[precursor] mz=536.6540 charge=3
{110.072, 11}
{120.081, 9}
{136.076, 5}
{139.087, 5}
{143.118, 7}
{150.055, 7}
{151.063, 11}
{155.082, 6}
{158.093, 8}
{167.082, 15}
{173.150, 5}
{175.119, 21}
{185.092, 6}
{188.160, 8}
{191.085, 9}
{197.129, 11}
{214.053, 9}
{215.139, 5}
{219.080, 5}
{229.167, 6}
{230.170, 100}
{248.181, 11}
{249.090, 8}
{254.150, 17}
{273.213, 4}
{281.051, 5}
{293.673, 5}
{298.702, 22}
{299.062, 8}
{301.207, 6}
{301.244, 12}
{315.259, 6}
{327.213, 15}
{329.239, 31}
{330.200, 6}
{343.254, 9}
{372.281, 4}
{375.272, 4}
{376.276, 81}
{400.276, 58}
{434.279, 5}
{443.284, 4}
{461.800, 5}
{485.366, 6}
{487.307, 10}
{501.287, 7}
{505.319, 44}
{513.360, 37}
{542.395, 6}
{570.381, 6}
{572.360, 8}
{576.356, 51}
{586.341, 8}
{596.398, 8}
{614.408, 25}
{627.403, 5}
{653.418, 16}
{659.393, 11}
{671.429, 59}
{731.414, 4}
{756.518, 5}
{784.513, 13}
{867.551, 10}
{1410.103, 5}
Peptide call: (tmt)-VALTGLTM(ox)AEK(tmt) 99%
Mods: a TMT 6/10/11-plex tag on the N-terminus, oxidation on M8 and a TMT 6/10/11-plex tag on K11
Elemental formula: C65[13C]8H128N14[15N]2O21S
Mass error: +2.0 ppm
Bond coverage: 9 of 10
Stretches of unproven order: T7-M8
Peak assignments:
{110.072, 11} ?
{120.081, 9} ?
{136.076, 5} ?
{139.087, 5} ?
{143.118, 7} ?
{150.055, 7} ?
{151.063, 11} ?
{155.082, 6} ?
{158.093, 8} ?
{167.082, 15} ?
{173.150, 5} ?
{175.119, 21} ?
{185.092, 6} ?
{188.160, 8} ?
{191.085, 9} internal-M(ox)A-CO
{197.129, 11} internal-LT-H2O
{214.053, 9} ?
{215.139, 5} internal-LT
{219.080, 5} internal-M(ox)A
{229.167, 6} ?
{230.170, 100} cleaved tag
{248.181, 11} ?
{249.090, 8} internal-TM(ox)
{254.150, 17} ?
{273.213, 4} ?
{281.051, 5} ?
{293.673, 5} ?
{298.702, 22} ?
{299.062, 8} ?
{301.207, 6} ?
{301.244, 12} a1
{315.259, 6} ?
{327.213, 15} ?
{329.239, 31} b1
{330.200, 6} ?
{343.254, 9} ?
{372.281, 4} a2
{375.272, 4} ?
{376.276, 81} y1
{400.276, 58} b2
{434.279, 5} ?
{443.284, 4} ?
{461.800, 5} ?
{485.366, 6} a3
{487.307, 10} y2-H2O
{501.287, 7} ?
{505.319, 44} y2
{513.360, 37} b3
{542.395, 6} ?
{570.381, 6} ?
{572.360, 8} ?
{576.356, 51} y3
{586.341, 8} ?
{596.398, 8} b4-H2O
{614.408, 25} b4
{627.403, 5} ?
{653.418, 16} b5-H2O
{659.393, 11} y4-CH4SO
{671.429, 59} b5
{731.414, 4} ?
{756.518, 5} a6
{784.513, 13} b6
{867.551, 10} b7-H2O
{1410.103, 5} ?

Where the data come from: Enzyme: trypsin. Instrument = Q Exactive HF; fragmentation = HCD.